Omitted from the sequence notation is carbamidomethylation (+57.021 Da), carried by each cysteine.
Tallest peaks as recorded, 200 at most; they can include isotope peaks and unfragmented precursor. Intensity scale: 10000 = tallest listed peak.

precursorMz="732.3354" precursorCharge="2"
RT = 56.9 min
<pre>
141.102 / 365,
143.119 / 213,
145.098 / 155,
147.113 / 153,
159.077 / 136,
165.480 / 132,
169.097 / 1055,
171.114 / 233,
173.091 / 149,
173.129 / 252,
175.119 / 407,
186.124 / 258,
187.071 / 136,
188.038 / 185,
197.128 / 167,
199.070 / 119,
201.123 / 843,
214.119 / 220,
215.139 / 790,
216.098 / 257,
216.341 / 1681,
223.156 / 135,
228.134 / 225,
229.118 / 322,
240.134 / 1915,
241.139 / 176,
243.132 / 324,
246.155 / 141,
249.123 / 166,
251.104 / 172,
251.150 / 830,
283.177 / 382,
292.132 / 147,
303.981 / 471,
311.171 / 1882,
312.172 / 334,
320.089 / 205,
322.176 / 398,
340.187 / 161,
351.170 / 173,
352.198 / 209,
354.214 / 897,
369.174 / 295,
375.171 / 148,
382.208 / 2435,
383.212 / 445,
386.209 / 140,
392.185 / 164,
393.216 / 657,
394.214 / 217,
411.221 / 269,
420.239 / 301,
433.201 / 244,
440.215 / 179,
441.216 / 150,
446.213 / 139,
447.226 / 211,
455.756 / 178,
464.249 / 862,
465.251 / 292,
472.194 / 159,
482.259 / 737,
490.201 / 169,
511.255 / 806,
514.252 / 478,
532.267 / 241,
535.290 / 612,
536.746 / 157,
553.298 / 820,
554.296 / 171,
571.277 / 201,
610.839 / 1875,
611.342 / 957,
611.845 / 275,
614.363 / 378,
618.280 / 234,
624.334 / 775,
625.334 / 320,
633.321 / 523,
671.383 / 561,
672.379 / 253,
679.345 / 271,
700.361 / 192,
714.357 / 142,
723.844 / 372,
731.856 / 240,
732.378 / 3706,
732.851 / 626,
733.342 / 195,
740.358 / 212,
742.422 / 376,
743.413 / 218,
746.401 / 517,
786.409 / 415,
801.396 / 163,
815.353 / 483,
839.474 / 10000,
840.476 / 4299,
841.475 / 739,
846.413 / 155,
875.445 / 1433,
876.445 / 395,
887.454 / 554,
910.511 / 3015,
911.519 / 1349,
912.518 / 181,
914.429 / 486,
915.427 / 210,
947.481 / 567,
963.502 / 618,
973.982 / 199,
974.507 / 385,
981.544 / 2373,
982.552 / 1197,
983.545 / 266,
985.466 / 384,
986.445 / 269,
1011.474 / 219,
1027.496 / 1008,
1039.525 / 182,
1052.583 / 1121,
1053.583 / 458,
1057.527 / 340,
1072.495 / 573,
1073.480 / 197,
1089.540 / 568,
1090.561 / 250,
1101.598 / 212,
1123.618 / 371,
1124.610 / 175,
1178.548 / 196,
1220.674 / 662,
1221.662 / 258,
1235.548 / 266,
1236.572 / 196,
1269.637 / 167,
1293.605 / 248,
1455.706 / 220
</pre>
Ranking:
* DIYSAVEDASHEK (leaning)
Neutral mass: 1462.656 Da
Peaks accounted for: 201.123 (a2) | 1072.495 (y10) | 914.429 (y8) | 815.353 (y7) | 985.466 (y9) | 229.118 (b2) | 1235.548 (y11) | 618.280 (y11++) | 915.427 (y8 M+1) | 571.277 (y5) | 392.185 (b3) | 536.746 (y10++) | 147.113 (y1)

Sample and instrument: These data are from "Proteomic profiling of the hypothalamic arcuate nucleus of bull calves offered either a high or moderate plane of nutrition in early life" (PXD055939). organism=Bos taurus. Sample details: material: hypothalamic arcuate nucleus. Protease used: trypsin. Fragmentation by HCD; spectra measured on Q Exactive HF.